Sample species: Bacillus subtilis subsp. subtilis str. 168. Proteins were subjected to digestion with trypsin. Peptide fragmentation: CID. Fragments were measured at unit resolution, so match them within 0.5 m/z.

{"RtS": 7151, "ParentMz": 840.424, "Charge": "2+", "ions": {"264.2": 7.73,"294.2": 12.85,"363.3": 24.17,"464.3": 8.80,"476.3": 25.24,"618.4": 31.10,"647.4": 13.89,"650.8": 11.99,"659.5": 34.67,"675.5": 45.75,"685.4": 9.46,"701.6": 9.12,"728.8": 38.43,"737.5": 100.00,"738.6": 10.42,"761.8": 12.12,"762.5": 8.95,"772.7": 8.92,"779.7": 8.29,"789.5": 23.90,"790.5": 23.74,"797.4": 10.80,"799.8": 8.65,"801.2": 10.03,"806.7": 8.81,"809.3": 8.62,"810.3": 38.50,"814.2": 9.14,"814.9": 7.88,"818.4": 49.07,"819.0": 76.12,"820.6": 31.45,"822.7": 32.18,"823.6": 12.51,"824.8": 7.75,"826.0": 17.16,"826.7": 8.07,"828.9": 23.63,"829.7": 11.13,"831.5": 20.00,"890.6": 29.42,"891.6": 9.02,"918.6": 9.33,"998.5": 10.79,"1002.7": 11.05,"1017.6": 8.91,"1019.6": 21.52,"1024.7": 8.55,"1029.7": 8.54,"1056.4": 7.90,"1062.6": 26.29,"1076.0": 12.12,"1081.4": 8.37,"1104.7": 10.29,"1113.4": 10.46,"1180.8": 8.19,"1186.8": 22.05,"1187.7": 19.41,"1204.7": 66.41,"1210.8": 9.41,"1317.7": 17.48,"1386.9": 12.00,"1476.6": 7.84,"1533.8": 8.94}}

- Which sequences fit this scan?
  * (+43.01)-YGVIGQETNGPGGLFK [probable, 85%]

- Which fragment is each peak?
  264.2 b2, 294.2 y2, 363.3 b3, 464.3 y4, 476.3 b4, 618.4 y6, 659.5 y13^2, 675.5 y7, 737.5 y15^2, 762.5 a7, 789.5 y8, 831.5 precursor-H2O^2, 890.6 y9, 1019.6 y10, 1062.6 b10, 1204.7 y12, 1317.7 y13, 1386.9 b14, 1533.8 b15

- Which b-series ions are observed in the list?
  b2, b3, b4, b10, b14 and b15.

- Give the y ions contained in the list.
  y2, y4, y6, y7, y8, y9, y10, y12, y13 and y15.